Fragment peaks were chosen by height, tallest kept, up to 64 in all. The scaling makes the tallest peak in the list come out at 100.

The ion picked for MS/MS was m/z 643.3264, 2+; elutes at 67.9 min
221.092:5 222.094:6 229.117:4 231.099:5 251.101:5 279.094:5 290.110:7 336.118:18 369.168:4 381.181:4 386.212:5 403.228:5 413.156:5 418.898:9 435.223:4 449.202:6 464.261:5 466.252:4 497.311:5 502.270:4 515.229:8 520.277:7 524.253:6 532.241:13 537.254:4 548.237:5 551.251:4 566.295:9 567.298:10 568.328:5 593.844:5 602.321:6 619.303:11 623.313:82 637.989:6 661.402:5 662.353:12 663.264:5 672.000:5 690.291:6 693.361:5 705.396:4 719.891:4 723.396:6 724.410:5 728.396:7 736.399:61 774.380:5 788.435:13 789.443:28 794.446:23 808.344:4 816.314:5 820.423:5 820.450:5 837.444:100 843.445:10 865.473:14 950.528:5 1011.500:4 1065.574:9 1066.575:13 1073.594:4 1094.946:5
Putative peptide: GYDITLGYDLR
Posterior probability: 0.99
Runners-up: n/a
Mods: none | Molecular formula: C58H88N14O19 | Monoisotopic mass: 1284.6350 Da | Share of listed intensity explained: 47% | Cleavages seen: 7 of 10 | Observed mass: 1284.638 Da | Order not fixed by the main ion series: G1-Y2, D9-R11
Fragment matches: 403.228 (y3 +DLR); 566.295 (y4 +Y); 623.313 (y5 +G); 736.399 (y6 +L); 837.444 (y7 +T); 950.528 (y8 +I); 221.092 (b2 +GY); 336.118 (b3 +D); 449.202 (b4 +I); 820.423 (y7-NH3); 532.241 (b5-H2O); 229.117 (int. DI); 435.223 (int. TLGY)

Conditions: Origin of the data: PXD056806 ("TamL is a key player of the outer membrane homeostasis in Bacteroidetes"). Sampled organism(s): Flavobacterium johnsoniae. Conditions of this sample: medium: CYE medium. The peptides result from digestion with trypsin. Instrument for these spectra: timsTOF Pro.